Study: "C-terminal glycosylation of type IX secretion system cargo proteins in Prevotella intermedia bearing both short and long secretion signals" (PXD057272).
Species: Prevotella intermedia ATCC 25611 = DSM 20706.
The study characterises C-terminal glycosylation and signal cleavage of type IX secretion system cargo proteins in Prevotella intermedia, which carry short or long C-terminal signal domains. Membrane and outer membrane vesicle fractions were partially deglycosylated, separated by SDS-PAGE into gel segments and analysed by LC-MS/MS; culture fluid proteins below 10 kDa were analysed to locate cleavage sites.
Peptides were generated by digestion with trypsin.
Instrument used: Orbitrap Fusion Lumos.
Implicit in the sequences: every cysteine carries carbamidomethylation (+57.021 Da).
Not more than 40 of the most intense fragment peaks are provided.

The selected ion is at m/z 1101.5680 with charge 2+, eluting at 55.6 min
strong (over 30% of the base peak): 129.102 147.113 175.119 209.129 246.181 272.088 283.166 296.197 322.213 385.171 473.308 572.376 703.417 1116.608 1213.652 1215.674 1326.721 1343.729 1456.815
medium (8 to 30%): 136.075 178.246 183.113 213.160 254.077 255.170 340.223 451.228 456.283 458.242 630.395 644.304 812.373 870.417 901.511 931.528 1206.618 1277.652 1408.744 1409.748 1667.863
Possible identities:
  DSSIQNTLQVGQEVMVQVVK, 90%
PTMs: none
Precursor mass error: -6.7 ppm
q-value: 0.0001
Measured neutral mass: 2201.121 Da
Residues the ladder does not order: D1-T7, G11-Q12, E13-V14, Q17-V18
Assignments: 129.102: y1-H2O | 147.113: y1 | 246.181: y2 | 272.088: b3-H2O | 385.171: b4-H2O | 456.283: y4-NH3 | 458.242: int VMVQ | 473.308: y4 | 572.376: y5 | 703.417: y6 | 931.528: y8 | 1116.608: y10 | 1215.674: y11 | 1343.729: y12 | 1456.815: y13